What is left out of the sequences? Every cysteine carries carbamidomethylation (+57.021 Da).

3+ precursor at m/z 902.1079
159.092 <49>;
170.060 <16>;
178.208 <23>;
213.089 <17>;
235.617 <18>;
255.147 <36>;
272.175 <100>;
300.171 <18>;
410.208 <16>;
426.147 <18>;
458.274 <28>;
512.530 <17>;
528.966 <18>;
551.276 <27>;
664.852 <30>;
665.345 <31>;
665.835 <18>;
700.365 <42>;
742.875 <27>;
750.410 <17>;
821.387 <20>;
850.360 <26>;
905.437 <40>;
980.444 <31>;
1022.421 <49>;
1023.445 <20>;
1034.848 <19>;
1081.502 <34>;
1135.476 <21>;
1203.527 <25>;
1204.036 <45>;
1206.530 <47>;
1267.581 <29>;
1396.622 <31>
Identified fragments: 850.360: y7, 1022.421: y9, 1135.476: y10, 1206.530: y11, 551.276: b9^2, 664.852: b11^2, 700.365: b12^2
Top candidate: TSPDRIFFHLNAVALGDGGHYTCR, probability 0.90
Modifications: only the fixed ones
Error: +1.6 ppm
Backbone bonds with an ion: 7 of 23
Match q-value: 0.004
Protein match: Alpha-1-B glycoprotein (A1BG, F7FJQ0)
Location: 305-328
Organism: Macaca mulatta
Specificity: one end was not made by the enzyme

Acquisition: Species sampled: Macaca mulatta. The sample: material: depleted plasma; health: cortical injury of primary motor cortex; time: 14 days after injury (before second infusion). For digestion, trypsin was used. Data were collected with HCD fragmentation on Orbitrap Fusion Lumos.